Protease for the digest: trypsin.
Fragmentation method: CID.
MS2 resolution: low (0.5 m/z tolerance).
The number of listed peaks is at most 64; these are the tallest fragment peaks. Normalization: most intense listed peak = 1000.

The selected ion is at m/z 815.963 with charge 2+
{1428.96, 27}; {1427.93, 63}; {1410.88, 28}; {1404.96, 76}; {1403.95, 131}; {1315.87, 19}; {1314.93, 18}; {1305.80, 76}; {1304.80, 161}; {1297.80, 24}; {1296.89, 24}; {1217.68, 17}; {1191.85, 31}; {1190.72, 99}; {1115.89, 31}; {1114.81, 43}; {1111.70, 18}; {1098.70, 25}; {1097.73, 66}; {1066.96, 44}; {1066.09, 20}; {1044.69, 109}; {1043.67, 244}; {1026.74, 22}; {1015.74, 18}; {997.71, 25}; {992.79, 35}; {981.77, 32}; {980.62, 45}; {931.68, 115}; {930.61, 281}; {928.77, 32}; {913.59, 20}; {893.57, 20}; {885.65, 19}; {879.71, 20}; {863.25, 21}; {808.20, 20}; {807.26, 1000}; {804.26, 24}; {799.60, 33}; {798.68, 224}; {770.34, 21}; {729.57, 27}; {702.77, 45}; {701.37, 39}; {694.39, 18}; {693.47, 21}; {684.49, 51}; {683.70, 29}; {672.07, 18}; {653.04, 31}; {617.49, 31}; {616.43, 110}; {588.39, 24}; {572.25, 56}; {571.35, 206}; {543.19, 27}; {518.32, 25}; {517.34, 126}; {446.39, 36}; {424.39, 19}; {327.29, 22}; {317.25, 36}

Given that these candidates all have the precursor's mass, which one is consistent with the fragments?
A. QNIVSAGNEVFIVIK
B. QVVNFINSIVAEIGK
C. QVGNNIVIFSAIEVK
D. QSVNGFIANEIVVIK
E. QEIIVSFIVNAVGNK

Select B (QVVNFINSIVAEIGK). The number of matched b and y ions is 3 for A, 19 for B, 3 for C, 3 for D and 2 for E.

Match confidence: high
Interpreted peaks: y3 at 317.25 | b3 at 327.29 | y4 at 446.39 | y5 at 517.34 | y5 13C at 518.32 | b5-NH3 at 571.35 | b5-NH3 13C at 572.25 | b5 at 588.39 | y6 at 616.43 | y6 13C at 617.49 | y12(2+) at 653.04 | b6-NH3 at 684.49 | b6 at 701.37 | y7 at 729.57 | y8-H2O or b7-NH3 at 798.68 | parent-H2O(2+) at 807.26 | y9-NH3 at 913.59 | y9 at 930.61 | y9 13C at 931.68 | b9-H2O at 997.71 | y10-NH3 at 1026.74 | y10 at 1043.67 | y10 13C at 1044.69 | b10-NH3 at 1097.73 | b10-NH3 13C at 1098.70 | b10 at 1114.81 | b10 13C at 1115.89 | y11 at 1190.72 | y11 13C at 1191.85 | b12-H2O at 1296.89 | b12-NH3 at 1297.80 | y12 at 1304.80 | y12 13C at 1305.80 | y13 at 1403.95 | y13 13C at 1404.96 | b13-NH3 at 1410.88 | b13 at 1427.93 | b13 13C at 1428.96